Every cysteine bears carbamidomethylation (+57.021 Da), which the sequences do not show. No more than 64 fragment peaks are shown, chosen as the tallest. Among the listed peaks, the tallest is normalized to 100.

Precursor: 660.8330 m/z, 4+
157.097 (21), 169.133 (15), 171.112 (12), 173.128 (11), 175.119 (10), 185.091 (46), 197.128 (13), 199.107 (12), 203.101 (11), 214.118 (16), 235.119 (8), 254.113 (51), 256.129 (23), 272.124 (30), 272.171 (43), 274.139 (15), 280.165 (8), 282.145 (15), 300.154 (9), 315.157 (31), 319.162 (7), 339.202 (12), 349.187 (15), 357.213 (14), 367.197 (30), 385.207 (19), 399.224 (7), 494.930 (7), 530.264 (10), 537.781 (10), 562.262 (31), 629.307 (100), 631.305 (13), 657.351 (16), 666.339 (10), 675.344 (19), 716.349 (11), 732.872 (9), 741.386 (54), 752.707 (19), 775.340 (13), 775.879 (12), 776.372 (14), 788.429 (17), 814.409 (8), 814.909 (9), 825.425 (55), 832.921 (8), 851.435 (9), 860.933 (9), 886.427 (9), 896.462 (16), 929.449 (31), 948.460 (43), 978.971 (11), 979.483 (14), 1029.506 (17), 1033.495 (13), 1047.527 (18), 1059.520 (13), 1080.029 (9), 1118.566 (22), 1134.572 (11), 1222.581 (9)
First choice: SPSLPTTVSSSDPHLTHAPVPMEPR
Estimated probability: 99%
Molecular formula: C114H182N32O38S
Calculated monoisotopic mass: 2639.3014 Da
Share of listed intensity explained: 64%
Bonds covered: 13 of 24
Identified fragments: 175.119 (y_1) | 272.171 (y_2) | 629.307 (y_5) | 315.157 (y_5++) | 825.425 (y_7) | 896.462 (y_8) | 1134.572 (y_10) | 741.386 (y_13++) | 929.449 (y_17++) | 1029.506 (y_19++) | 1080.029 (y_20++) | 752.707 (y_21+++) | 185.091 (b_2) | 272.124 (b_3) | 385.207 (b_4) | 732.872 (y_13-NH3++) | 254.113 (b_3-H2O) | 367.197 (b_4-H2O) | 666.339 (b_7-H2O) | 157.097 (a_2) | 357.213 (a_4) | 169.133 (internal PV-CO) | 171.112 (internal PT-CO) | 197.128 (internal PV) | 199.107 (internal PT) | 203.101 (internal TT) | 235.119 (internal PH) | 256.129 (internal VSS-H2O) | 274.139 (internal VSS) | 282.145 (internal PTT-H2O) | 300.154 (internal PTT) | 399.224 (internal SLPT)

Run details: Organism of origin: Arabidopsis thaliana. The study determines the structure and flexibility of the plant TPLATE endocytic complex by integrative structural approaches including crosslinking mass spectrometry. Protease: trypsin.